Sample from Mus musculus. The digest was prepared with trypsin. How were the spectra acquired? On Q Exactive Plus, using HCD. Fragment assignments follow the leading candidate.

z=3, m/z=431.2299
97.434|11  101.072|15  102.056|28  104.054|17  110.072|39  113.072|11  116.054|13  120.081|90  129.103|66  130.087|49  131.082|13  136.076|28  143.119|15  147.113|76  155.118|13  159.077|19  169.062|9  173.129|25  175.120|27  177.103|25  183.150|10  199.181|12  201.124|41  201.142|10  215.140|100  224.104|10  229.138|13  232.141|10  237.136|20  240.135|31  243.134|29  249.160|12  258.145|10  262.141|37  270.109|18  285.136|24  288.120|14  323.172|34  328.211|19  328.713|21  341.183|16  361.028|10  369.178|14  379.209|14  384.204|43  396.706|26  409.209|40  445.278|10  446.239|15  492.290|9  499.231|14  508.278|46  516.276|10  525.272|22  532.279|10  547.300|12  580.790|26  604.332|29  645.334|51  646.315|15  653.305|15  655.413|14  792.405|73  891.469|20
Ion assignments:
147.11: y1
262.14: y2
409.21: y3
508.28: y4
645.33: y5
323.17: y5^2
792.41: y6
396.71: y6^2
891.47: y7
446.24: y7^2
525.27: y9^2
243.13: b2
129.10: y1-H2O
130.09: y1-NH3
516.28: y9-H2O^2
580.79: y10-H2O^2
215.14: a2
131.08: internal GT-CO
159.08: internal GT
173.13: internal TV-CO
201.12: internal TV
237.14: internal HV
240.14: internal GTV-H2O
258.15: internal GTV
270.11: internal EGT-H2O
285.14: internal FH
288.12: internal EGT
384.20: internal VFH
499.23: internal HVFD
102.06: immonium E
110.07: immonium H
120.08: immonium F
Proposed peptide: IEGTVFHVFDK [99%]
Formula: C61H90N14O17; Theoretical neutral mass: 1290.6608 Da; Error: +5.4 ppm; Cleavages seen: 8 of 10; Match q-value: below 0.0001; Species: Mus musculus; Measured neutral mass: 1290.668 Da; Residues whose order the peaks leave open: I1-E2, G3-T4